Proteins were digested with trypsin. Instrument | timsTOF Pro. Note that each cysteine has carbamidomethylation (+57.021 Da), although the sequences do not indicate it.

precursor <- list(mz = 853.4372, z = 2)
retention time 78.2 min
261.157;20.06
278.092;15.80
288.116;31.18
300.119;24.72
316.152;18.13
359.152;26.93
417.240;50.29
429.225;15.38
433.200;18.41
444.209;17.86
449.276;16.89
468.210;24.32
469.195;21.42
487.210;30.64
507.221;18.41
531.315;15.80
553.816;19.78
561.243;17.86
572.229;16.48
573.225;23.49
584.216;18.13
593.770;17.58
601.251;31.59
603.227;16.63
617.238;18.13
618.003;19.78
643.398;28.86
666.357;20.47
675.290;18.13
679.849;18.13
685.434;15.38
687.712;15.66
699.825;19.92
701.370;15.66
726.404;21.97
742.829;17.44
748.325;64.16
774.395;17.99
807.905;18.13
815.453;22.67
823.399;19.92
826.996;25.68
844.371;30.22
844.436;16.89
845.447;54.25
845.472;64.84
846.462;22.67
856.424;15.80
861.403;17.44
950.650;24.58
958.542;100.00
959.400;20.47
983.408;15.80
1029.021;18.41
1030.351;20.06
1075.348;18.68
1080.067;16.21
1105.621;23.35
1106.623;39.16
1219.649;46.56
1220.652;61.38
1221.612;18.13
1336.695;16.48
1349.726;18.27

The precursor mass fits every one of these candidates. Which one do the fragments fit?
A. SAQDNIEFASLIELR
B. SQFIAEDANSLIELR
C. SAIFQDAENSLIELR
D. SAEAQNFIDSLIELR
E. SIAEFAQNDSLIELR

Candidate D: SAEAQNFIDSLIELR. For the b and y ions, the match counts are 2 for A, 1 for B, 2 for C, 12 for D and 3 for E.

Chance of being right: 0.99
Fragment assignments:
417.240: y3+
643.398: y5+
845.472: y7+
958.542: y8+
1105.621: y9+
1219.649: y10+
774.395: y13++
288.116: b3+
359.152: b4+
487.210: b5+
601.251: b6+
748.325: b7+
861.403: b8+
701.370: y12-NH3++
469.195: b5-H2O+
584.216: b6-NH3+
844.371: b8-NH3+
959.400: b9-NH3+
844.436: precursor-H2O++
1220.652: y10+ 13C